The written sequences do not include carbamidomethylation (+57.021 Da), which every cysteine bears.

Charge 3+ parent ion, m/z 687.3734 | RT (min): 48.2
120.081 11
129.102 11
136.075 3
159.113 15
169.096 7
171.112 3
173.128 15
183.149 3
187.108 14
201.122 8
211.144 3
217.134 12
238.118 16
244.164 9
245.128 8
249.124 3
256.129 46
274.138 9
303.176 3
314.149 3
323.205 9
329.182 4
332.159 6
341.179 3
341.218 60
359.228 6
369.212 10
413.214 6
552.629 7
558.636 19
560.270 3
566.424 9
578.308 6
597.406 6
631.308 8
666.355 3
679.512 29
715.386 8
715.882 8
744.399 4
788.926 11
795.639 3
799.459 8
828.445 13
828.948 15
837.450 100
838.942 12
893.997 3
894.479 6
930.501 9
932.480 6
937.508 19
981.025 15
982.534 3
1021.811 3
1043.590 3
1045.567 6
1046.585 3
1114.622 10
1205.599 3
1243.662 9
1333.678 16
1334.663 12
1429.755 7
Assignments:
* 120.081 = imm F
* 129.102 = y1-H2O
* 159.113 = a2
* 169.096 = b2-H2O
* 171.112 = y3++
* 173.128 = internal SL-CO
* 183.149 = internal LP-CO
* 187.108 = b2
* 201.122 = internal SL
* 211.144 = internal LP
* 217.134 = internal PF-CO
* 244.164 = y2
* 245.128 = internal PF
* 256.129 = b3-H2O
* 274.138 = b3
* 314.149 = internal PFS-H2O
* 323.205 = y3-H2O
* 332.159 = internal PFS
* 341.218 = y3
* 369.212 = b4-H2O
* 560.270 = internal PFSVE
* 597.406 = y5
* 631.308 = internal PFSVEA
* 715.386 = y13++
* 715.882 = y13++ M+1
* 788.926 = y14++
* 799.459 = y7
* 828.445 = y15-H2O++
* 828.948 = y15-NH3++
* 837.450 = y15++
* 893.997 = y16++
* 930.501 = y8
* 937.508 = y17++
* 981.025 = y18++
* 1043.590 = y9
* 1114.622 = y10
* 1243.662 = y11
* 1429.755 = y13
Proposed sequence: VSSLPFSVEALMSDKKPPK
Conf.: almost certain, 99%
Lower-ranked matches: none close
PTMs: none
Molecular formula: C93H154N22O28S
Theoretical neutral mass: 2059.1024 Da
Mass error: -1.9 ppm
Matched intensity: 72%
Backbone bonds with an ion: 14 of 18
Protein's organism: Homo sapiens
Observed mass: 2059.098 Da
Order taken from the database: S7-V8, S13-D14, P18-K19

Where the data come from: Species of origin: Homo sapiens. The peptides come from proteins digested with trypsin. Fragmentation: HCD.